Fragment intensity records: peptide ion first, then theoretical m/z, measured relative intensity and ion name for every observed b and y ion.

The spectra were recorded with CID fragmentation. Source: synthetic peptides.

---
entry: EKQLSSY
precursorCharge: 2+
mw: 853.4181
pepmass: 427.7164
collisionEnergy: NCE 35
mzs: [182.08, 269.11, 337.18, 356.15, 386.20, 469.23, 499.29, 597.29, 673.35]
intensities: [76, 57, 10, 100, 10, 14, 14, 14, 10]
assignment: ["y1", "y2", "b6++", "y3", "b3", "y4", "b4", "y5", "b6"]

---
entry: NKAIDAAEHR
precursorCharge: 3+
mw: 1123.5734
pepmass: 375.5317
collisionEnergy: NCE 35
mzs: [156.59, 157.59, 175.12, 221.11, 243.15, 256.63, 271.65, 292.15, 307.17, 312.18, 314.18, 342.69, 349.66, 406.21, 407.21, 427.27, 441.22, 475.74, 505.77, 512.26, 542.29, 583.29, 613.33, 684.37, 698.32, 813.41]
intensities: [11, 1, 9, 5, 7, 18, 6, 100, 5, 26, 6, 4, 17, 19, 2, 7, 98, 6, 34, 18, 33, 6, 15, 5, 8, 2]
assignment: ["y2++", "b3++", "y1", "y3++", "b2", "y4++", "b5++", "y5++", "b6++", "y2", "b3", "b7++", "y6++", "y7++", "b8++", "b4", "y3", "b9++", "y9++", "y4", "b5", "y5", "b6", "b7", "y6", "b8"]

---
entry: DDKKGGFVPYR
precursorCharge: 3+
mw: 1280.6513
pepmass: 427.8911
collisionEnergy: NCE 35
mzs: [175.12, 218.12, 231.06, 267.66, 301.15, 338.18, 341.19, 374.68, 435.24, 462.26, 472.75, 487.25, 526.31, 534.30, 583.82, 601.29, 748.36, 847.43]
intensities: [8, 27, 10, 3, 1, 9, 1, 3, 100, 7, 1, 1, 27, 7, 2, 2, 3, 6]
assignment: ["y1", "y3++", "b2", "y4++", "b6++", "y2", "y5++", "b7++", "y3", "y8++", "b9++", "b4", "y9++", "y4", "y10++", "b6", "b7", "b8"]

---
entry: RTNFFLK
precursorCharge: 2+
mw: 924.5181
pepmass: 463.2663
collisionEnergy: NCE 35
mzs: [147.11, 260.20, 333.67, 372.20, 407.27, 519.27, 666.34, 769.42, 779.42]
intensities: [13, 13, 4, 2, 7, 27, 60, 4, 100]
assignment: ["y1", "y2", "b5++", "b3", "y3", "b4", "b5", "y6", "b6"]

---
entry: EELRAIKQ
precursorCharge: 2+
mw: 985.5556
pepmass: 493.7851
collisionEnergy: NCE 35
mzs: [147.08, 259.09, 275.17, 356.70, 364.74, 388.26, 420.75, 429.26, 459.29, 528.28, 599.31, 615.39, 712.40, 728.48, 840.49]
intensities: [21, 8, 21, 4, 46, 8, 4, 21, 12, 4, 8, 8, 42, 8, 100]
assignment: ["y1", "b2", "y2", "b6++", "y6++", "y3", "b7++", "y7++", "y4", "b4", "b5", "y5", "b6", "y6", "b7"]

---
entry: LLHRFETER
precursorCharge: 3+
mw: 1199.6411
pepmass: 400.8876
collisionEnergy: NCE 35
mzs: [175.12, 227.18, 364.23, 419.21, 487.74, 544.29]
intensities: [1, 4, 1, 6, 100, 10]
assignment: ["y1", "b2", "b3", "y6++", "y7++", "y8++"]

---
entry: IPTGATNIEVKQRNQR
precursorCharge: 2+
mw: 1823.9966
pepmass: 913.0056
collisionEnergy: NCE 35
mzs: [303.18, 312.19, 369.21, 417.22, 440.25, 529.30, 541.30, 573.32, 585.84, 626.85, 642.86, 655.34, 693.38, 701.38, 704.90, 728.90, 757.41, 761.92, 768.43, 807.94, 825.95, 829.48, 856.46, 897.47, 928.54, 996.54, 1057.59, 1124.63, 1170.67, 1252.69, 1284.71, 1385.76, 1408.79, 1513.82, 1522.83, 1614.87, 1650.89]
intensities: [5, 3, 3, 31, 9, 4, 8, 8, 6, 4, 14, 34, 13, 10, 6, 14, 60, 8, 23, 53, 23, 21, 100, 23, 70, 17, 16, 12, 8, 10, 5, 3, 17, 3, 14, 4, 36]
assignment: ["y2", "b3", "b4", "y3", "b5", "y8++", "b6", "y4", "y9++", "b12++", "y10++", "b7", "y11++", "y5", "b13++", "y12++", "y13++", "b14++", "b8", "y14++", "b15++", "y6", "y15++", "b9", "y7", "b10", "y8", "b11", "y9", "b12", "y10", "y11", "b13", "y13", "b14", "y14", "b15"]

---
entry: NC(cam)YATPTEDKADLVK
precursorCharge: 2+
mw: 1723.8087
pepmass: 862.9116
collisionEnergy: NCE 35
mzs: [275.08, 359.27, 438.14, 474.29, 509.18, 509.77, 545.33, 558.30, 608.82, 610.23, 644.34, 673.42, 683.78, 725.87, 740.32, 788.45, 789.86, 805.89, 808.33, 917.49, 937.37, 1018.54, 1052.40, 1115.59, 1216.64, 1251.53, 1287.68, 1366.56, 1450.74, 1479.64, 1578.71]
intensities: [9, 7, 25, 3, 10, 3, 4, 3, 2, 11, 1, 11, 2, 14, 2, 7, 3, 9, 1, 2, 1, 2, 3, 100, 33, 2, 21, 9, 9, 5, 6]
assignment: ["b2", "y3", "b3", "y4", "b4", "y9++", "y5", "y10++", "y11++", "b5", "y12++", "y6", "b12++", "y13++", "b13++", "y7", "b14++", "y14++", "b7", "y8", "b8", "y9", "b9", "y10", "y11", "b11", "y12", "b12", "y13", "b13", "b14"]

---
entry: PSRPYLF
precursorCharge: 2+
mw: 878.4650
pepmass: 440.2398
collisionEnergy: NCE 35
mzs: [166.09, 185.09, 279.17, 301.16, 341.19, 348.20, 357.70, 391.71, 539.29, 601.31, 695.39, 714.39, 782.42]
intensities: [49, 3, 11, 7, 20, 6, 90, 3, 15, 26, 8, 100, 12]
assignment: ["y1", "b2", "y2", "b5++", "b3", "y5++", "b6++", "y6++", "y4", "b5", "y5", "b6", "y6"]

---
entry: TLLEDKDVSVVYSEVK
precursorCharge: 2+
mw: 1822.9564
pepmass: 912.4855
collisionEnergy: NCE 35
mzs: [328.22, 375.22, 457.27, 462.26, 501.26, 505.28, 550.80, 572.29, 600.33, 625.32, 626.84, 684.36, 700.39, 724.39, 725.38, 748.88, 789.90, 805.42, 815.41, 823.46, 839.43, 861.96, 914.48, 1001.51, 1009.56, 1100.58, 1124.58, 1199.65, 1252.68, 1362.72, 1367.71, 1449.75, 1496.75, 1578.79, 1609.83, 1677.86]
intensities: [7, 4, 6, 15, 2, 2, 1, 20, 6, 37, 7, 12, 24, 41, 12, 20, 5, 96, 33, 24, 10, 5, 2, 6, 49, 28, 100, 28, 43, 16, 46, 4, 24, 21, 9, 9]
assignment: ["b3", "y3", "b4", "y4", "b9++", "y9++", "b10++", "b5", "b11++", "y5", "y11++", "y12++", "b6", "y6", "b13++", "y13++", "b14++", "y14++", "b7", "y7", "b15++", "y15++", "b8", "b9", "y9", "b10", "y10", "b11", "y11", "b12", "y12", "b13", "y13", "b14", "y14", "b15"]